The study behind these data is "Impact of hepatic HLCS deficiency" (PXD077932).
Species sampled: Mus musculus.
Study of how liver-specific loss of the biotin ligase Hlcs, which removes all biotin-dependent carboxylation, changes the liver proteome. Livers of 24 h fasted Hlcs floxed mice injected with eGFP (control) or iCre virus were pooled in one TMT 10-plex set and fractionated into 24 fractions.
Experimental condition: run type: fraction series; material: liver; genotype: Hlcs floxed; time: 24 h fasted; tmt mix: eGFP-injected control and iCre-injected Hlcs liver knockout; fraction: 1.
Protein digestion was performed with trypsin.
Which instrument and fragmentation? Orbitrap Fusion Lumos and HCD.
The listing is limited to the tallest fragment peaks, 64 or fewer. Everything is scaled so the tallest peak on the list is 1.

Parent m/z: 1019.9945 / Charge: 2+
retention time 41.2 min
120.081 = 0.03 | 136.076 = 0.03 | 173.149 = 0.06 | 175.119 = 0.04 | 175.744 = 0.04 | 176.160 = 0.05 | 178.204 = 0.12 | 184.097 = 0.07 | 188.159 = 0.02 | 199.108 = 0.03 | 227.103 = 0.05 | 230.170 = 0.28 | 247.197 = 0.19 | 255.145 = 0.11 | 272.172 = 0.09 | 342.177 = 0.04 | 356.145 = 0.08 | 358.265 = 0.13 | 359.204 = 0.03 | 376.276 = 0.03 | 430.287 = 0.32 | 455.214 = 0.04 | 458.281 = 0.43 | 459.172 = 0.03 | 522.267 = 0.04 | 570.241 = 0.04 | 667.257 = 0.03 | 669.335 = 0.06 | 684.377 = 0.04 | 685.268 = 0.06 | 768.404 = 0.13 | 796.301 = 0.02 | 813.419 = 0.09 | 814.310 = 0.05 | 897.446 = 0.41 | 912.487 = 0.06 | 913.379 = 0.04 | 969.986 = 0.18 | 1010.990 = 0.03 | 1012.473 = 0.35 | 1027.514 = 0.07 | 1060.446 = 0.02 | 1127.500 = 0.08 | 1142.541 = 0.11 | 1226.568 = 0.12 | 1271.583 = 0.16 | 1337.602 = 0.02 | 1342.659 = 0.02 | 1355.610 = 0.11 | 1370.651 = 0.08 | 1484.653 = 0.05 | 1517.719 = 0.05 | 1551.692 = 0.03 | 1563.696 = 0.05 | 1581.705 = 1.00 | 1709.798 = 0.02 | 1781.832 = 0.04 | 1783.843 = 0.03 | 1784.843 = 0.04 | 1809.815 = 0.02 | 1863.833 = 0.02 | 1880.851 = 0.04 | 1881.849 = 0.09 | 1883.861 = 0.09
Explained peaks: 120.08 imm(F); 136.08 imm(Y); 175.12 y_1; 199.11 internal PE-CO; 227.10 internal PE; 230.17 cleaved tag; 255.15 y_2-NH3; 272.17 y_2; 342.18 y_3-NH3; 356.15 internal PEE; 359.20 y_3; 430.29 a_1; 455.21 internal PEEV; 458.28 b_1; 459.17 internal EVDD; 522.27 y_4; 570.24 internal PEEVD; 669.34 y_5; 684.38 b_3; 685.27 internal PEEVDD; 768.40 y_6; 813.42 b_4; 897.45 y_7; 912.49 b_5; 1010.99 parent-H2O^2+; 1012.47 y_8; 1027.51 b_6; 1127.50 y_9; 1142.54 b_7; 1226.57 y_10; 1271.58 b_8; 1337.60 y_11-H2O; 1342.66 a_9; 1355.61 y_11; 1370.65 b_9; 1484.65 y_12; 1517.72 b_10; 1563.70 y_13-H2O; 1581.71 y_13
Candidate sequences:
1. [+229.1629]-K[+100.0160]PEEVDDEVFYSPR - fairly high
Molecular formula: C88[13C]4H136N19[15N]O32
Precursor mass error: +0.5 ppm
Source protein: Ornithine transcarbamylase, mitochondrial (Otc, P11725)
Residues: 307-320
Protein's organism: Mus musculus
Neutral mass: 2037.974 Da